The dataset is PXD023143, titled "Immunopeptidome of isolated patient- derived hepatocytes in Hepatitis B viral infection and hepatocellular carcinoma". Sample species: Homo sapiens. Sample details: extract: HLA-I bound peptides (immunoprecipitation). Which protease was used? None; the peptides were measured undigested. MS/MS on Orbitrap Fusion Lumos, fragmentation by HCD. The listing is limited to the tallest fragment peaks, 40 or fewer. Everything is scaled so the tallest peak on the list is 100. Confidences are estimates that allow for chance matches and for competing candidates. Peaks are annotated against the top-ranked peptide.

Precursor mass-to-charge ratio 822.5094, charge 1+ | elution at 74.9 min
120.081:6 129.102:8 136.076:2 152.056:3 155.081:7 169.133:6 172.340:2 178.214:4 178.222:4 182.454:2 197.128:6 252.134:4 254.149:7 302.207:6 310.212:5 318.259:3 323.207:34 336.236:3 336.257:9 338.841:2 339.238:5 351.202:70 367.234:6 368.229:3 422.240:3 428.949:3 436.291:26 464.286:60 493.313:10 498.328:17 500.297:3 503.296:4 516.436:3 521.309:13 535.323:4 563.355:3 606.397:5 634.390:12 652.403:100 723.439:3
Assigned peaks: 302.207 y3, 498.328 y5, 652.403 y7, 723.439 y8, 422.240 b5, 521.309 b6, 634.390 b7, 503.296 b6-H2O, 493.313 a6, 606.397 a7, 252.134 internal PGP, 254.149 internal GPV, 310.212 internal PVI, 351.202 internal PGPV, 367.234 internal GPVI, 464.286 internal PGPVI
Proposed sequence: VAPGPVIGL [99%]
Chemical formula: C39H67N9O10
Error: +1.3 ppm
Intensity explained: 68%
Backbone bonds with an ion: 6 of 8
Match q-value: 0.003
Species: Homo sapiens
Observed mass: 821.502 Da